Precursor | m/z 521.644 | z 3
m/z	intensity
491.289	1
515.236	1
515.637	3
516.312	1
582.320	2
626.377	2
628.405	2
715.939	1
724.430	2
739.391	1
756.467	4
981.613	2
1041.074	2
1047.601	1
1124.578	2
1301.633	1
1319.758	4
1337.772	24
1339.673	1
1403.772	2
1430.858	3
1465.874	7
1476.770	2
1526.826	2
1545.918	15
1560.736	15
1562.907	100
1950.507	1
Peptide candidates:
* PKSPATPKQLRLIN (high)
Modified residues: none
Chemical formula: C70H123N21O19
Calculated mass: 1561.9304 Da
Explained intensity: 72%
Bonds covered: 6 of 13
Protein's organism: Rattus norvegicus
Order not shown by the fragments: S3-T6, P7-K8, L10-I13
Fragment matches: p 1562.907, y12 1337.772, y13 1465.874, y12-18 1319.758, y6 756.467, y8 981.613, y5 628.405, y13-18(2+) 724.430, b6 582.320, b13(2+) 715.939

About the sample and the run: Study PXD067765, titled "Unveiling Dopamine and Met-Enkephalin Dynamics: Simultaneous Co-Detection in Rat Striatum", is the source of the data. The sample derives from Rattus norvegicus. Recorded for this sample: material: striatal slice releasate; extract: C18 microbead capture. Which protease was used? None; the peptides were measured undigested. Which instrument? timsTOF Pro 2.